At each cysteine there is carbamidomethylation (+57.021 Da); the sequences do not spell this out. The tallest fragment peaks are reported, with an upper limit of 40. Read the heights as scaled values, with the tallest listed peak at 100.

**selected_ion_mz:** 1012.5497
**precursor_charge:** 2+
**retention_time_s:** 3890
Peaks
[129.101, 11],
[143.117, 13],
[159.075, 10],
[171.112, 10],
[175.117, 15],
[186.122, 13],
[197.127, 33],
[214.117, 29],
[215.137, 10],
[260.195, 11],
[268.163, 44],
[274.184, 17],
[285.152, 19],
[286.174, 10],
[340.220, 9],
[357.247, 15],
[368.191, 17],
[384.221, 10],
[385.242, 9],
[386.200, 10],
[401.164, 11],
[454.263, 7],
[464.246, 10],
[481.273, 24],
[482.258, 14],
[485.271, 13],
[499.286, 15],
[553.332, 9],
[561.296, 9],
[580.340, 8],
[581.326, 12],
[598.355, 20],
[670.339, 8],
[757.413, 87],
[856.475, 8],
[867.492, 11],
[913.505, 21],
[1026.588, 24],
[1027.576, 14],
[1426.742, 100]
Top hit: LTAVNVPTSDLGVPVSAEVR (near certain, 99%)
Mods: none
Chemical formula: C88H150N24O30
Calculated mass: 2023.0950 Da
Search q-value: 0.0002
Fragment annotation: 143.12 -> int AV-CO; 159.08 -> int SA; 171.11 -> int AV; 175.12 -> y1; 186.12 -> int VN-CO; 197.13 -> b2-H2O; 214.12 -> int VN; 215.14 -> b2; 268.16 -> b3-H2O; 274.18 -> y2; 285.15 -> int AVN; 286.17 -> b3; 357.25 -> a4; 384.22 -> int AVNV; 385.24 -> b4; 386.20 -> y3-NH3; 401.16 -> int PTSD; 481.27 -> b5-H2O; 482.26 -> b5-NH3; 499.29 -> b5; 561.30 -> y5; 580.34 -> b6-H2O; 581.33 -> b6-NH3; 598.36 -> b6; 757.41 -> y7; 856.48 -> y8; 913.51 -> y9; 1026.59 -> y10; 1426.74 -> y14

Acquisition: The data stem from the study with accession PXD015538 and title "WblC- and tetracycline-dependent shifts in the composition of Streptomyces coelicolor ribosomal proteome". Species: Streptomyces coelicolor A3(2). Experimental condition: strain: A3(2); material: 70S ribosome fraction; genotype: wild type; treatment: untreated. Proteins were digested with trypsin. The measurements used Q Exactive as the mass spectrometer and HCD for fragmentation.